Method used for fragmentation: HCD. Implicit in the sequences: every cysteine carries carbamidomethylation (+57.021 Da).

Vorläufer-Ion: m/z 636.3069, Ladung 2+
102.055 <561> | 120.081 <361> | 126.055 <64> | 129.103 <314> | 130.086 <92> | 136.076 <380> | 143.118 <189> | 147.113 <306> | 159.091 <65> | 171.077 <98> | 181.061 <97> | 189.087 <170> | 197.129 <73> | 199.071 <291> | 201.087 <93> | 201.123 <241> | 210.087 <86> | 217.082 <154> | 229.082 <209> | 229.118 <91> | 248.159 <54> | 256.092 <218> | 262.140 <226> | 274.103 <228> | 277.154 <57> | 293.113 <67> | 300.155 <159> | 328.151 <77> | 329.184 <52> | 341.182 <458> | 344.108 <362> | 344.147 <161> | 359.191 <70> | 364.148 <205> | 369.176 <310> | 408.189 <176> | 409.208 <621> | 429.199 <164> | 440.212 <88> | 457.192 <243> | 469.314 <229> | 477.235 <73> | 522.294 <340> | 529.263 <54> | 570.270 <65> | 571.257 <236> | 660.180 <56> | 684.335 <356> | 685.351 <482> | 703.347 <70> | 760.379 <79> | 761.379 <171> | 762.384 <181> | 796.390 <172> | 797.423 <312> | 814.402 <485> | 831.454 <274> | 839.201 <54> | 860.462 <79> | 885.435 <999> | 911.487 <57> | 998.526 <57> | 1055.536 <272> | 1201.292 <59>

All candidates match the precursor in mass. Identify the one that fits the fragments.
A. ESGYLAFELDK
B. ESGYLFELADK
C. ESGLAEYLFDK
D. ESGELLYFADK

Pick C, ESGLAEYLFDK.

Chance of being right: 90%
Labelled peaks:
* 102.055 = a1
* 120.081 = F immonium
* 129.103 = y1-18
* 130.086 = y1-17
* 136.076 = Y immonium
* 147.113 = y1
* 189.087 = a2
* 199.071 = b2-18
* 201.087 = int AE
* 217.082 = b2
* 256.092 = b3-18
* 262.140 = y2
* 274.103 = b3
* 277.154 = int YL
* 293.113 = int EY
* 329.184 = int SGLA
* 364.148 = int AEY
* 369.176 = b4-18
* 409.208 = y3
* 440.212 = b5-18
* 477.235 = int LAEY
* 522.294 = y4
* 685.351 = y5
* 796.390 = y6-18
* 814.402 = y6
* 885.435 = y7
* 998.526 = y8
* 1055.536 = y9